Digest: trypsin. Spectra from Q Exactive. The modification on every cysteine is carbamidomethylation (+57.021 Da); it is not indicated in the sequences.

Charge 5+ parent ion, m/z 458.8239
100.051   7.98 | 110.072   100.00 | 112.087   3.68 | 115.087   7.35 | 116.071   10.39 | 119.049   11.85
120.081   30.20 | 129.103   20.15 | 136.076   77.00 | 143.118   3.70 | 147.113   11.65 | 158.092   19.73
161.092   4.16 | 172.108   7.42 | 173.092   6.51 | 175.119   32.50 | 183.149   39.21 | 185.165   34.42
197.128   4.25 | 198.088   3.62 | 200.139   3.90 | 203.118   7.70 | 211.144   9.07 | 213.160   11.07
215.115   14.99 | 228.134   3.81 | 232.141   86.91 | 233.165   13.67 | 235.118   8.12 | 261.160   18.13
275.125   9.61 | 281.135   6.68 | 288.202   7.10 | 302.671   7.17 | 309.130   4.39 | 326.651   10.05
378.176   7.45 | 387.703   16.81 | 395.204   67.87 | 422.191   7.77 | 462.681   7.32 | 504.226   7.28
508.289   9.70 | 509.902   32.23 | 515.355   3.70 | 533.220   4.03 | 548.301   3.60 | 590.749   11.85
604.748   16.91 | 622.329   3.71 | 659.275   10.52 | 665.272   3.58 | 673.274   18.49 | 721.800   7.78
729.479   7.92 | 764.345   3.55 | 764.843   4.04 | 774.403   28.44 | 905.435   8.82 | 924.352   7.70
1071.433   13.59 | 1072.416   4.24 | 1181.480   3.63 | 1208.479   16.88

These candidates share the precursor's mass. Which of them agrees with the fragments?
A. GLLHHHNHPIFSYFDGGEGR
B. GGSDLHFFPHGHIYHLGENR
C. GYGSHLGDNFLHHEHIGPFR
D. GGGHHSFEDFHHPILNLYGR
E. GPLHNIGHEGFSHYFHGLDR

Answer: D
Matched b and y ions by option: 2 for A, 1 for B, 1 for C, 14 for D and 2 for E.

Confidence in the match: secure
Fragment assignments:
imm(H)	110.072
imm(R-NH3)	112.087
imm(F)	120.081
imm(Y)	136.076
y1-NH3	158.092
y1	175.119
internal PI-CO	183.149
internal LN-CO	200.139
internal PI	211.144
y2-NH3	215.115
internal LN	228.134
y2	232.141
internal HP	235.118
internal HH	275.125
a4	281.135
b4	309.130
y3-NH3	378.176
y3	395.204
internal FHH	422.191
b9++	462.681
y4	508.289
b6	533.220
b11++	604.748
y5	622.329
b12++	673.274
b13++	721.800
b9	924.352
b10	1071.433
b11	1208.479